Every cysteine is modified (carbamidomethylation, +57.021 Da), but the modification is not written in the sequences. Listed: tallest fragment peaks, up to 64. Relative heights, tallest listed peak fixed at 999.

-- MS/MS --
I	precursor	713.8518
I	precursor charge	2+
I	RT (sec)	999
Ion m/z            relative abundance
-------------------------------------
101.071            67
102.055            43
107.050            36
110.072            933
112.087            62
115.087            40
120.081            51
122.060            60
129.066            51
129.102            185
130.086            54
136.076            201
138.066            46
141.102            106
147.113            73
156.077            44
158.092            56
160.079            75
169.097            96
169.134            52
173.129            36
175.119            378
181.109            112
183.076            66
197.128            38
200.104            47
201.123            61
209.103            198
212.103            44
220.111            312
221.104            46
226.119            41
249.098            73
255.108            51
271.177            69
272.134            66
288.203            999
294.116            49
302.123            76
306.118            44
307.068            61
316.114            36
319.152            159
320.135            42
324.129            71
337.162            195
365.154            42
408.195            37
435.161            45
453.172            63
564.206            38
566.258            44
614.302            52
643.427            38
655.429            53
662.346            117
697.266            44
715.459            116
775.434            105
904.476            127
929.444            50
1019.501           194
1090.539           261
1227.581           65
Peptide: AQHADEISTADLR, probability 0.99
PTMs: none
Chemical formula: C58H95N19O23
Intensity explained: 64%
Bond coverage: 8 of 12
From protein: S-adenosylmethionine synthase 2 (SAM2, P19358)
Protein positions: 196-208
Cleavage: one end was not made by the enzyme
Peak assignments: {"y1 +R": 175.119, "y2 +L": 288.203, "y6": 662.346, "y7 +I": 775.434, "y8 +E": 904.476, "y9 +D": 1019.501, "y10 +A": 1090.539, "y11^2 +H": 614.302, "b2 +AQ": 200.104, "b3 +H": 337.162, "b4 +A": 408.195, "y1-17": 158.092, "y2-17": 271.177, "b2-17": 183.076, "b3-18": 319.152, "b3-17": 320.135, "IS-28 internal": 173.129, "HA-28 internal": 181.109, "IS internal": 201.123, "HA internal": 209.103, "ADE internal": 316.114, "HAD internal": 324.129, "HADE internal": 453.172, "Q immonium": 101.071, "E immonium": 102.055, "H immonium": 110.072, "R-17 immonium": 112.087}

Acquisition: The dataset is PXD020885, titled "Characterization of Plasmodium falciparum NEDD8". In terms of species, the sample is from Saccharomyces cerevisiae. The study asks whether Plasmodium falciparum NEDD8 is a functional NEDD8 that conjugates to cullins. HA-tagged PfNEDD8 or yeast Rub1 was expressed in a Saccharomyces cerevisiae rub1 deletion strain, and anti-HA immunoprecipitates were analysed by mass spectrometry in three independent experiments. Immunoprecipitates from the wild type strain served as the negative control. Recorded for this sample: strain: BY4741; material: anti-HA immunoprecipitate of cell lysate; genotype: rub1 deletion expressing HA-tagged P. falciparum NEDD8; treatment: anti-HA immunoprecipitation; medium: YPD; extract: in-gel tryptic digest. Proteins were proteolysed with trypsin. Instrument: Q Exactive HF; fragmentation: HCD.